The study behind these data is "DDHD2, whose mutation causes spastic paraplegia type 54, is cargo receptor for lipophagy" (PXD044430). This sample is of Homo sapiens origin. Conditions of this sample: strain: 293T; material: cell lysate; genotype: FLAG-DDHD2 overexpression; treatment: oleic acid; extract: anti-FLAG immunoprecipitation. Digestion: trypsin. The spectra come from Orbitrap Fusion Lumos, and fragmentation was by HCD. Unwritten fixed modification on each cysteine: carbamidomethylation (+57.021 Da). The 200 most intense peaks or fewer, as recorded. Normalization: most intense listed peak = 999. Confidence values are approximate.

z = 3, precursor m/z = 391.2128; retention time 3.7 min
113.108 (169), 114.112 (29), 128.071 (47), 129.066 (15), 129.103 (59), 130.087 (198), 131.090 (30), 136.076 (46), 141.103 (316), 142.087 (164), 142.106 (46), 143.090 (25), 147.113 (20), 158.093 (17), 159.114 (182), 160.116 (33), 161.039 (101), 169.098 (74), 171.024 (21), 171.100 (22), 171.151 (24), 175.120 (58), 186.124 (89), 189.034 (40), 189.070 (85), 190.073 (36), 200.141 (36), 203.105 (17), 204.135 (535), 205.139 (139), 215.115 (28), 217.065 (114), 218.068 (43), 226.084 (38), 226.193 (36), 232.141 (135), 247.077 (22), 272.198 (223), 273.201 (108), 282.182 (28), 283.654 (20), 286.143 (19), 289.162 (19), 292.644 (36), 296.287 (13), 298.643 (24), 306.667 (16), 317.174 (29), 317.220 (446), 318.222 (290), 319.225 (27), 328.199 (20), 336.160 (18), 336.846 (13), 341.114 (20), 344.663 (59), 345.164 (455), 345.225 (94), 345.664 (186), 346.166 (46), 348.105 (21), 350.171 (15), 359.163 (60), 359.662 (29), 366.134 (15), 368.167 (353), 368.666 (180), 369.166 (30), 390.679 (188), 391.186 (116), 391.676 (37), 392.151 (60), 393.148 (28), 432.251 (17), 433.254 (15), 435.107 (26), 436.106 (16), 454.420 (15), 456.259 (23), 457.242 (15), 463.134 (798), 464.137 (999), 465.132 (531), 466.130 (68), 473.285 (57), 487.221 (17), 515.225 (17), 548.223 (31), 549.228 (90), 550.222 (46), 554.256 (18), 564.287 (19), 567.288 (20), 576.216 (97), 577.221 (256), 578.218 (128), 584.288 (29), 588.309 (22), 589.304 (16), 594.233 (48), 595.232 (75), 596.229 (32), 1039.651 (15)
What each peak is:
- y1, 175.120
- y2, 232.141
- y3, 345.225
- y4, 473.285
- b2, 200.141
- b3, 328.199
- b4, 457.242
- b5++, 286.143
- y1-NH3, 158.093
- y2-NH3, 215.115
- y4-NH3, 456.259
- b5-NH3, 554.256
Candidate sequences:
1) KAQENQQIGR | fairly high, 90%
PTMs: none
Intensity explained: 5%
Backbone bonds with an ion: 8 of 9
Protein match: Triacylglycerol hydrolase DDHD2 (DDHD2, O94830)
Residues: 255-264
Neutral mass: 1170.617 Da
Order not fixed by the main ion series: K1-A2